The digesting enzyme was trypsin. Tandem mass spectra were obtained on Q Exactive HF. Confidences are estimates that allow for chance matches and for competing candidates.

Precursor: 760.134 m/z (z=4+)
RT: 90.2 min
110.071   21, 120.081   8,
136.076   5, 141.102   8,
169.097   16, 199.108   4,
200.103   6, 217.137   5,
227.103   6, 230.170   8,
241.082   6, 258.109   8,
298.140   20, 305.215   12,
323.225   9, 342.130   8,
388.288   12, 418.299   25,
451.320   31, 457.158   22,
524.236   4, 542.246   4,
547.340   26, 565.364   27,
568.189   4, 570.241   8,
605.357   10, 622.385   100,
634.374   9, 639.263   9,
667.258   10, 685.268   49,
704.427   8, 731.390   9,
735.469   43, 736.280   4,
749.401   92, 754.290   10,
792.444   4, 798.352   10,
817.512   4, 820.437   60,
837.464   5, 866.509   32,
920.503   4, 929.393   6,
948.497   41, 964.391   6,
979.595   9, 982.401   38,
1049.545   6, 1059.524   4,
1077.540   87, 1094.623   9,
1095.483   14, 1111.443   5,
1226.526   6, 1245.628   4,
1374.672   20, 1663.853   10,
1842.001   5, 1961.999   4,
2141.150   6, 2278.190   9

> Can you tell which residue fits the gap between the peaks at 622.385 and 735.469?
Taking the difference yields 113.084, in agreement with leucine or isoleucine (L/I), residue mass 113.084.

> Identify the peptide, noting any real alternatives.
[+304.2071]-IESDAQEPAEPEDDLDIMLGNK[+304.2071]
Confidence in the match: secure

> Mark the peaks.
y3 at 622.39, b4 at 749.40, b7 at 1077.54, b5 at 820.44, internal-PEDDLD at 685.27, y4 at 735.47, b6 at 948.50, y5 at 866.51, y1 at 451.32, y2 at 565.36, b2 at 547.34, b1 at 418.30, internal-PEDD at 457.16, b10 at 1374.67, internal-EPA at 298.14, internal-PA at 169.10, tag ion at 305.22, y3-17 at 605.36, y12 at 1663.85, b3 at 634.37, y7 at 1094.62, y6 at 979.60, internal-PAEPED at 639.26, b4-18 at 731.39, internal-PA-28 at 141.10, internal-PEDDL at 570.24, internal-PED at 342.13, internal-QE at 258.11, internal-EP at 227.10, internal-AQ at 200.10, a7 at 1049.55, internal-EP-28 at 199.11, internal-PAEPE at 524.24, b7-18 at 1059.52, a5 at 792.44, a6 at 920.50, b9 at 1245.63

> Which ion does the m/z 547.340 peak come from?
The ion at m/z 547.340 is b2, corresponding to the first 2 residues (IE), charge 1+.

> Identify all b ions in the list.
b1, b2, b3, b4, b5, b6, b7, b9 and b10.

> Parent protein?
Eukaryotic translation initiation factor 2 subunit 2 (Eif2s2, A6KI11), residues 103 to 124.